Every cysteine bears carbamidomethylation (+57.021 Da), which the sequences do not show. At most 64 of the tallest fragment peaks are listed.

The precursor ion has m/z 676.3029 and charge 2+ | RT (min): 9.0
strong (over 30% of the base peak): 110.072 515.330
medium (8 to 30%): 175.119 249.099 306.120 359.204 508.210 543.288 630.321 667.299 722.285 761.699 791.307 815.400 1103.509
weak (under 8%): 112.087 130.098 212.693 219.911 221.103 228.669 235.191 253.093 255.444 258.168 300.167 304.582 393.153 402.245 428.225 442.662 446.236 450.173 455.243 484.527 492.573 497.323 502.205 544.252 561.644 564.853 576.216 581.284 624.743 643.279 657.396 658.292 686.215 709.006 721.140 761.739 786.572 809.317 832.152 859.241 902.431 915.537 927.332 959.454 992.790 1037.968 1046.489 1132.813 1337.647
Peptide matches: {"[Gln->pyro-Glu]-QHGSGSGQSPSPSR": 0.99}
Modifications: cyclisation to pyroglutamate on the N-terminus
Intensity explained: 54%
Bonds covered: 10 of 13
Protein's organism: Homo sapiens
Residues the ladder does not order: Q1-H2, G7-Q8, P12-S13
Assigned peaks:
110.072: H immonium
543.288: y5
1103.509: y12
249.099: b2
630.321: y6
667.299: p-H2O^2
722.285: b8
815.400: y8
175.119: y1
359.204: y3
306.120: b3
791.307: b9-H2O
809.317: b9
959.454: y10
1046.489: y11
221.103: a2
576.216: b7-H2O
393.153: b4
428.225: y4-H2O
902.431: y9
112.087: R-NH3 immonium
446.236: y4
450.173: b5

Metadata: organism=Homo sapiens. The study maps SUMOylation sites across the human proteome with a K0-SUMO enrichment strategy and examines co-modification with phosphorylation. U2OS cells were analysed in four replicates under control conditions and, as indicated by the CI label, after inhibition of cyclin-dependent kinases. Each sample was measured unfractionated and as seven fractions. Recorded for this sample: strain: U2OS; material: cells; extract: SUMO-modified peptides enriched; method: Q Exactive HF, fractionated; fraction: fraction 2. How were the ions fragmented? By HCD.